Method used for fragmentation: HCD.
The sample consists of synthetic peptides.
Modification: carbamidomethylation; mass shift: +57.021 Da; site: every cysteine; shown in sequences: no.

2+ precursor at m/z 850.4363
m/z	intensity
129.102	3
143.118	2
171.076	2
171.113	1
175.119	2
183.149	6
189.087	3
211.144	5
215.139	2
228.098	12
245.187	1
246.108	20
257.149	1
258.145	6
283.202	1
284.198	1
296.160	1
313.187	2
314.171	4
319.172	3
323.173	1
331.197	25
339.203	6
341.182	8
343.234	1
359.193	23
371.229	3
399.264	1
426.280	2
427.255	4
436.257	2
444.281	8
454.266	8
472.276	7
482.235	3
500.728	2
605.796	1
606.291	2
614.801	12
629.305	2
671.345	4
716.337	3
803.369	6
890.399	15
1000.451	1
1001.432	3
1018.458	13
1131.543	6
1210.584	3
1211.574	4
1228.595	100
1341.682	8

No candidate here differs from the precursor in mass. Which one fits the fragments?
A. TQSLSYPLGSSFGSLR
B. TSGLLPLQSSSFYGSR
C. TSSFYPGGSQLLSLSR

B; TSGLLPLQSSSFYGSR. Counting the matched b and y ions gives 1 for A, 17 for B and 2 for C.

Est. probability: 99%
Assigned peaks:
143.118: internal GL-CO
171.076: b2-H2O
171.113: internal GL
175.119: y1
183.149: internal LP-CO
189.087: b2
211.144: internal LP
228.098: b3-H2O
246.108: b3
258.145: internal SGL
284.198: internal GLL
319.172: y3
331.197: a4
339.203: internal PLQ
341.182: b4-H2O
359.193: b4
371.229: internal SGLL
444.281: a5
454.266: b5-H2O
472.276: b5
482.235: y4
500.728: y9-H2O++
605.796: y11-H2O++
606.291: y11-NH3++
614.801: y11++
629.305: y5
671.345: y12++
716.337: y6
803.369: y7
890.399: y8
1000.451: y9-H2O
1001.432: y9-NH3
1018.458: y9
1131.543: y10
1210.584: y11-H2O
1211.574: y11-NH3
1228.595: y11
1341.682: y12